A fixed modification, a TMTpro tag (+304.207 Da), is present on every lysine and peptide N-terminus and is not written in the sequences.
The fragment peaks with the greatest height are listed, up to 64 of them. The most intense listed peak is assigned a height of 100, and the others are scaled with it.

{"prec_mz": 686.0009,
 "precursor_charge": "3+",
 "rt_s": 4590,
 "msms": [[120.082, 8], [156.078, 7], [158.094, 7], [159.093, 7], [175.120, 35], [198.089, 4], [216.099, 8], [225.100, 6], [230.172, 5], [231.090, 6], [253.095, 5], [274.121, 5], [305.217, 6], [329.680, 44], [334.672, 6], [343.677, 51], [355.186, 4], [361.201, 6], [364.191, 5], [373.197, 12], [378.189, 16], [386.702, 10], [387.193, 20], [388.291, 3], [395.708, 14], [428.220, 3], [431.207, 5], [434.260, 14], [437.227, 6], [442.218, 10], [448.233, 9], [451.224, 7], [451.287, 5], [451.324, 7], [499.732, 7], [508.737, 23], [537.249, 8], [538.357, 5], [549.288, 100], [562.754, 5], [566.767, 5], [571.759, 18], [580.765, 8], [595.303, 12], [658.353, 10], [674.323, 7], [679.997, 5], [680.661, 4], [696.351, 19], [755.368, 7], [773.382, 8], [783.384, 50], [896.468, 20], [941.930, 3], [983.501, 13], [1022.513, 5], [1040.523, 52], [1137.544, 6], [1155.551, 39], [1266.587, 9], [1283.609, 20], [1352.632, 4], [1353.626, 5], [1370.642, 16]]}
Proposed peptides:
#1 EDHSQDGSLSTFSWR - near certain
PTMs: only the fixed ones
Formula: C82[13C]7H131N23[15N]2O31
Calculated mass: 2054.9618 Da
Share of listed intensity explained: 81%
Bonds covered: 14 of 14
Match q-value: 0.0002
Protein match: Chondroitin sulfate proteoglycan 4 (Cspg4, Q8VHY0)
Position in protein: 1414-1428
Observed mass: 2054.981 Da
Order not shown by the fragments: none
Fragment ions: 120.082 = immonium F, 158.094 = y1-NH3+, 159.093 = immonium W, 175.120 = y1+, 198.089 = int(SQ-H2O), 216.099 = int(SQ), 225.100 = int(HS), 253.095 = int(DH), 274.121 = int(SW), 305.217 = intact tag, 334.672 = b3-H2O++, 343.677 = b3++, 361.201 = y2+, 378.189 = b4-H2O++, 387.193 = b4++, 431.207 = y3-NH3+, 434.260 = b1+, 442.218 = b5-H2O++, 448.233 = y3+, 451.224 = b5++, 499.732 = b6-H2O++, 508.737 = b6++, 537.249 = b7++, 549.288 = b2+, 571.759 = b8-H2O++, 580.765 = b8++, 595.303 = y4+, 658.353 = a3+, 679.997 = parent-H2O+++, 696.351 = y5+, 755.368 = b4-H2O+, 773.382 = b4+, 783.384 = y6+, 896.468 = y7+, 983.501 = y8+, 1022.513 = y9-H2O+, 1040.523 = y9+, 1137.544 = y10-H2O+, 1155.551 = y10+, 1266.587 = y11-NH3+, 1283.609 = y11+, 1352.632 = y12-H2O+, 1353.626 = y12-NH3+, 1370.642 = y12+

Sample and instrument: The sample analysed here came from Mus musculus. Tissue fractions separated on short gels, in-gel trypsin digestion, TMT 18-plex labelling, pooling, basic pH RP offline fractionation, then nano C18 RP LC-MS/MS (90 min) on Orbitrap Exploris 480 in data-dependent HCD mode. The sample: run type: fraction series; material: cerebellum; fraction: 54. The protein sample was treated with trypsin for digestion. The fragmentation method was HCD, and the measurements were made on Orbitrap Exploris 480.